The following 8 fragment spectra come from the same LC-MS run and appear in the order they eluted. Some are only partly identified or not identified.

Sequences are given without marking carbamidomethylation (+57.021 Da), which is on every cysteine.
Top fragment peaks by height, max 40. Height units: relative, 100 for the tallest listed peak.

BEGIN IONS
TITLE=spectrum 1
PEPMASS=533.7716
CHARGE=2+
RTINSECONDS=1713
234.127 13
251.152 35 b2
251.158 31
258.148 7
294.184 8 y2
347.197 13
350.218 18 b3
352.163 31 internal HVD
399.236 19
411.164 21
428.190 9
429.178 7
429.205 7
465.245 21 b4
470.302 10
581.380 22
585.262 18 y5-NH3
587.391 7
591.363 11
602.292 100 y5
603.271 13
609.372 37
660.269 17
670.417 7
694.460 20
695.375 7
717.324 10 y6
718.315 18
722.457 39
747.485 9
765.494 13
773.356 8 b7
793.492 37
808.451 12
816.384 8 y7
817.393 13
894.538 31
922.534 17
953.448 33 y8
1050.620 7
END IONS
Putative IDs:
1) LHVDPD(-18.01)NFK	85%
Molecular formula: C49H71N13O14
Monoisotopic mass: 1065.5243 Da
Backbone bonds with an ion: 5 of 8
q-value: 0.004

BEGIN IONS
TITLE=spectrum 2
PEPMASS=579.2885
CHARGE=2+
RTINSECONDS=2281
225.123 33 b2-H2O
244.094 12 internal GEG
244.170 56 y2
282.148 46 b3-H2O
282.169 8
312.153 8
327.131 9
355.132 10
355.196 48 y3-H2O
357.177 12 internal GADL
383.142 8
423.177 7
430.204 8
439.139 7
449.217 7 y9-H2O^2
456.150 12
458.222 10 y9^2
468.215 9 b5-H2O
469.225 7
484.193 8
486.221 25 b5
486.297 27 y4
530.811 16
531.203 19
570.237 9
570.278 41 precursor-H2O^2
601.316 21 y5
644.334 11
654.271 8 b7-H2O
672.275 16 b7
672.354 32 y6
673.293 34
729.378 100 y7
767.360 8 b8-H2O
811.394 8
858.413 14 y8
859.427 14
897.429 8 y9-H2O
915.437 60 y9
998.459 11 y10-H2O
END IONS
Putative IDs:
1) (+27.99)-ITGEGADLEPK	90%
Molecular formula: C49H80N12O20
Monoisotopic mass: 1156.5612 Da
Backbone bonds with an ion: 7 of 10
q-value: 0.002

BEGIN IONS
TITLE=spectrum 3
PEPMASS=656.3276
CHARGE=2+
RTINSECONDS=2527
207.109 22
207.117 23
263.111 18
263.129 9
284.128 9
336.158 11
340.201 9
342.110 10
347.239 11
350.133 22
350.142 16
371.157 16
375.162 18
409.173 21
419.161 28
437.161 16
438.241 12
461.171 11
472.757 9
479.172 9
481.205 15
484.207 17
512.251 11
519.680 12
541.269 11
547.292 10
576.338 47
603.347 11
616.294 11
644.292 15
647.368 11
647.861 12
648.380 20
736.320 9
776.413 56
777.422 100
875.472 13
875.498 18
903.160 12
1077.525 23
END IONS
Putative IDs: not identified

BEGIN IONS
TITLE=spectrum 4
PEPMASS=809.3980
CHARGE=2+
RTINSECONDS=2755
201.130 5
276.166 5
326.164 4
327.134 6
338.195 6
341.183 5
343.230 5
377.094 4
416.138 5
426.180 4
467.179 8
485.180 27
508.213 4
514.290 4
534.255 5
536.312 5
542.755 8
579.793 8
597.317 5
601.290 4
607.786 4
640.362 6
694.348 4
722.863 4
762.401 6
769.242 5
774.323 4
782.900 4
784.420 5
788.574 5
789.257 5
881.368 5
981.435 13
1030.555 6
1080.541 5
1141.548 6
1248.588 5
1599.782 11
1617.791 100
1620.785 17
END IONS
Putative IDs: unassigned

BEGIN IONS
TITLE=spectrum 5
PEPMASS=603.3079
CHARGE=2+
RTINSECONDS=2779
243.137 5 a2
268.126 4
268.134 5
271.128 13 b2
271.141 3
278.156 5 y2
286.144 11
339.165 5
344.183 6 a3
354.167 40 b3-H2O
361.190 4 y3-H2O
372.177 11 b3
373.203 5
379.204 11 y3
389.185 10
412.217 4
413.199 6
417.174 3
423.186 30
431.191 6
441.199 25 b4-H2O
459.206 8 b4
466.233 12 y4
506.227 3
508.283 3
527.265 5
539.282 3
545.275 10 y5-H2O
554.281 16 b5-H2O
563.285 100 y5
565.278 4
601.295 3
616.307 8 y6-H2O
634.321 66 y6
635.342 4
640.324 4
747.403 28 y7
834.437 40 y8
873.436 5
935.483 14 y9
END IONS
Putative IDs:
1) (+27.99)-EITSLAPSTMK	90%
Molecular formula: C51H88N12O19S
Monoisotopic mass: 1204.6009 Da
Backbone bonds with an ion: 8 of 10
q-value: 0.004

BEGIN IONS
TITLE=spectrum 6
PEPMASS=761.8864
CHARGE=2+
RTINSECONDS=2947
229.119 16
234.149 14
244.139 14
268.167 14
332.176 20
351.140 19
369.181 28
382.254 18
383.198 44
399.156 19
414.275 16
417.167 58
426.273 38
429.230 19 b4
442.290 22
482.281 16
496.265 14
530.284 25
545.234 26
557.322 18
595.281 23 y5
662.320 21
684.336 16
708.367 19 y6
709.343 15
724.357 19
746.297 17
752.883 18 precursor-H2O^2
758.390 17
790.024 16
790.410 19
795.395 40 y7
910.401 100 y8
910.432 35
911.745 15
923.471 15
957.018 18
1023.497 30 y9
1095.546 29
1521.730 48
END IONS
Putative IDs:
1) LSVEALS(+27.99)SLDGEFK	40%

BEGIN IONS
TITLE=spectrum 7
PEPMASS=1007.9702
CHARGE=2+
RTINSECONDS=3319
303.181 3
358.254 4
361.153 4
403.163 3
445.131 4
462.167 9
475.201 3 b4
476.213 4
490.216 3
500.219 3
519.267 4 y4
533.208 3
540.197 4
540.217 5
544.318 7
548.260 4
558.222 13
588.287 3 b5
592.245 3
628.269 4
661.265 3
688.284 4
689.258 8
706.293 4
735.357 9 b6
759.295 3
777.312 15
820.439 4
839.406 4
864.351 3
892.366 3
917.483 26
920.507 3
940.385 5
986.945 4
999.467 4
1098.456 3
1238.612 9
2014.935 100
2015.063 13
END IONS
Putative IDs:
1) AHEHIFGMVLMNDWSAR at M+1	20%
2) AHEHIFGMVIMNDWSAR at M+1	20%
3) AHEHIFGMVLMN(+0.98)DWSAR	20%

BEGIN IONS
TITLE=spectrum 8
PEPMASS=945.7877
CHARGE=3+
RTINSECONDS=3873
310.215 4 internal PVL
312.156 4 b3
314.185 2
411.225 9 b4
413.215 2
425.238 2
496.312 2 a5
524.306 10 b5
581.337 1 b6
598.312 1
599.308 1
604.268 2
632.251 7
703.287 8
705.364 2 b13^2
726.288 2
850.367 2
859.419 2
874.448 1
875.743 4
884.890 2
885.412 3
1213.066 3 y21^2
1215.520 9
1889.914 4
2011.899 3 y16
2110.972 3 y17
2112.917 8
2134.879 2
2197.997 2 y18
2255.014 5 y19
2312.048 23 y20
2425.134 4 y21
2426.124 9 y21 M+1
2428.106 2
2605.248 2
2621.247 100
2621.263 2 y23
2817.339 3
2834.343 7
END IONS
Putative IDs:
1) DVPVLGGSVQDWRPGLFYGVDDQCR	90%
Molecular formula: C125H187N35O39S
Monoisotopic mass: 2834.3446 Da
Backbone bonds with an ion: 9 of 24
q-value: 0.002

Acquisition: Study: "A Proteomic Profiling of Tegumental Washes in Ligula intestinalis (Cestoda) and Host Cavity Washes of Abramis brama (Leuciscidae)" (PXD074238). The study characterises the host–parasite interface between Ligula intestinalis plerocercoids and their fish host, the common bream. Proteomes of tegumental washes from the parasite surface and of body cavity washes from infected and uninfected bream were compared, with each sample run in duplicate. The sample: extract: PBS wash with protease inhibitors. Protease: trypsin. Which instrument? timsTOF Pro.